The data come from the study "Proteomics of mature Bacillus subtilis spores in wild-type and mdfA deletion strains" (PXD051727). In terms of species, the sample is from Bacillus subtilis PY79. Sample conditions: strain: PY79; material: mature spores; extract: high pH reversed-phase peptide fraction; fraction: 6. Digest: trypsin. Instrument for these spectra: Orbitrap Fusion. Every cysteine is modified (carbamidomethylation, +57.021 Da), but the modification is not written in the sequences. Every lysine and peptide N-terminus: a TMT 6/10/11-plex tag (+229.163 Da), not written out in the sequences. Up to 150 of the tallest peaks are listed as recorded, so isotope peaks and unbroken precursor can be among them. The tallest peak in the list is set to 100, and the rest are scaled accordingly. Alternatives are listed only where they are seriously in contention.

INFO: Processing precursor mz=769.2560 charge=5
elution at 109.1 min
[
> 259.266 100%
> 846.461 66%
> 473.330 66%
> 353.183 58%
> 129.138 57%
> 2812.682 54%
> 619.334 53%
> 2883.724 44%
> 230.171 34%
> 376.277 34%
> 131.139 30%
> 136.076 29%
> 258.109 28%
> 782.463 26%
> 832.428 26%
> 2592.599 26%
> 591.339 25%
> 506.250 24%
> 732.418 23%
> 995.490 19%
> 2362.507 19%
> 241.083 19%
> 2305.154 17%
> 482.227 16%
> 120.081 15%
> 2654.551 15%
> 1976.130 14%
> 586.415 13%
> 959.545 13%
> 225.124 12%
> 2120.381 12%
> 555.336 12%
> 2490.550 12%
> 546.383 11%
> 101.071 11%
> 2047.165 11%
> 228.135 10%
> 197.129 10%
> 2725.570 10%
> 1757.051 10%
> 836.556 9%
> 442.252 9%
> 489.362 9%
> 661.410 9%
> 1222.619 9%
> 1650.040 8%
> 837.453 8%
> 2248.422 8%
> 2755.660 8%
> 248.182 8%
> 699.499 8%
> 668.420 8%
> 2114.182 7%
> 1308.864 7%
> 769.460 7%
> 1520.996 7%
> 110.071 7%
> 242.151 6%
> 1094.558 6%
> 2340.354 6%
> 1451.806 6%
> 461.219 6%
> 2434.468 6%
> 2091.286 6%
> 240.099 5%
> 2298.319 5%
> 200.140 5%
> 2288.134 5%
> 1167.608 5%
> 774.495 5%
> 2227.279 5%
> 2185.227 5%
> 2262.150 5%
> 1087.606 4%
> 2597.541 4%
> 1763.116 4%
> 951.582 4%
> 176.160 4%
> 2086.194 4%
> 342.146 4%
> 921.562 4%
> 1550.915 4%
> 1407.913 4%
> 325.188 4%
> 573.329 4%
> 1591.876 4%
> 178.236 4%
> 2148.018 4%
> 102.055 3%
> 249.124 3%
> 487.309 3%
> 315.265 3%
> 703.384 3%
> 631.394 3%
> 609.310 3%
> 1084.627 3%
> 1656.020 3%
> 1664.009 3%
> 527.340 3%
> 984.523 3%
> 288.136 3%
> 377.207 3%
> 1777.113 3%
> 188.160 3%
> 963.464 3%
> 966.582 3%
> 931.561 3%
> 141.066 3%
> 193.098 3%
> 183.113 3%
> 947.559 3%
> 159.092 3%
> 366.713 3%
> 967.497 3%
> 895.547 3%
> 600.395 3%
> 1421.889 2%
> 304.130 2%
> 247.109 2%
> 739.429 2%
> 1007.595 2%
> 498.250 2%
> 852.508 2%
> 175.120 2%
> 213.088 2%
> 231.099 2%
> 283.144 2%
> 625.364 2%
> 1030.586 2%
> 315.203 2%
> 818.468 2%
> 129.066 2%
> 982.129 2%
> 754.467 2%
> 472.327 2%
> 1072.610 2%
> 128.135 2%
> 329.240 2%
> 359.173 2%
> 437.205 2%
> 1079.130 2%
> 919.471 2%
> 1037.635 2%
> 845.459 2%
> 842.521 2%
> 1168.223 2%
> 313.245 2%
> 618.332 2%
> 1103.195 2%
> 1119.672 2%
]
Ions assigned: y1 = 376.28, y2 = 473.33, y3 = 586.42, y4 = 699.50, y5 = 836.56, y6 = 951.58, y8 = 1407.91, y9 = 1521.00, y10 = 1650.04, y11 = 1763.12, y12 = 2120.38, y14 = 2362.51, y16 = 2592.60, y17 = 2755.66, y18 = 2812.68, y19 = 2883.72, b1 = 377.21, b2 = 506.25, b3 = 619.33, b4 = 732.42, b5 = 846.46, b6 = 959.55, b7 = 1030.59, b8 = 1087.61, b2-CH4SO = 442.25, b3-CH4SO = 555.34, b4-CH4SO = 668.42, b5-CH4SO = 782.46, b6-CH4SO = 895.55, b7-CH4SO = 966.58, a3 = 591.34, a5 = 818.47, internal AG-CO = 101.07, internal AG = 129.07, internal IN-CO = 200.14, internal TE-H2O = 213.09, internal IN = 228.14, internal TE = 231.10, internal IAG = 242.15, internal EK = 487.31, internal IEK = 600.40, E immonium = 102.06, H immonium = 110.07, Y immonium = 136.08, cleaved tag = 230.17, tag reporter = 128.14, tag reporter = 129.14, tag reporter = 131.14
Matches:
1. M[Oxidation]EIINIAGYTEIEKLEIVKDHLLPK [99%]
PTMs: oxidation on M1 | Precursor error: -0.4 ppm | Explained intensity: 53% | Bond coverage: 21 of 24 | Protein's organism: Bacillus subtilis | Measured neutral mass: 3841.244 Da | Stretches of unproven order: T10-E11, I12-E13, V18-K19